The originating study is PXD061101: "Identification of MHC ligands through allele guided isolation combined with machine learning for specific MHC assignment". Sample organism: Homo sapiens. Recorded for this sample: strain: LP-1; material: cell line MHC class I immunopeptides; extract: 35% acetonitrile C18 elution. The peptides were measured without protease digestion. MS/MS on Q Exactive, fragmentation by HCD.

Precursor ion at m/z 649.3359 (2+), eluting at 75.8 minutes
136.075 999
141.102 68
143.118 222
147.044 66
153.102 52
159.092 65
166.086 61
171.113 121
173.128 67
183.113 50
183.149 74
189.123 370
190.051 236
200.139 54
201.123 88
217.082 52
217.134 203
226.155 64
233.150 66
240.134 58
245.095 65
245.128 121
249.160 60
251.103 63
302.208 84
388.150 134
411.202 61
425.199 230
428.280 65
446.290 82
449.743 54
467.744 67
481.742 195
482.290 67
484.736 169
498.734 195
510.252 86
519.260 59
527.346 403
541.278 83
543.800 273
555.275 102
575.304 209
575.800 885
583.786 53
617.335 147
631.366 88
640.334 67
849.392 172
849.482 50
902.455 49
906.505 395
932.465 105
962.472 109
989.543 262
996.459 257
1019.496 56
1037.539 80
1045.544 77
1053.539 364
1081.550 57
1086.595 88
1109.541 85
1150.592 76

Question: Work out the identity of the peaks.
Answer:
| m/z | ion |
|---|---|
| 136.075 | immonium Y |
| 575.800 | y10^2+ |
| 906.505 | y8 |
| 189.123 | y2 |
| 1053.539 | y9 |
| 543.800 | y10-CH4SO^2+ |
| 989.543 | y9-CH4SO |
| 996.459 | b8 |
| 217.134 | a2 |
| 498.734 | b8^2+ |
| 617.335 | precursor-CH4SO^2+ |
| 171.113 | y2-H2O |
| 245.128 | b2 |
| 932.465 | b8-CH4SO |
| 555.275 | b9^2+ |
| 1086.595 | y10-CH4SO |
| 1109.541 | b9 |
| 302.208 | y3 |
| 1045.544 | b9-CH4SO |
| 1150.592 | y10 |
| 640.334 | precursor-H2O^2+ |
| 245.095 | PM[+15.9949] internal |
| 1081.550 | a9 |
| 583.786 | b10^2+ |
| 849.482 | y7 |

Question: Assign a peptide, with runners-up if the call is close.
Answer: FPM[+15.9949]GDRLYIGL (99%)

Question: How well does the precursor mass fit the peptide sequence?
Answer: m/z calculated: 649.3341. Resulting error: +2.8 ppm.

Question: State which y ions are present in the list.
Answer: y2, y3, y7, y8, y9 and y10.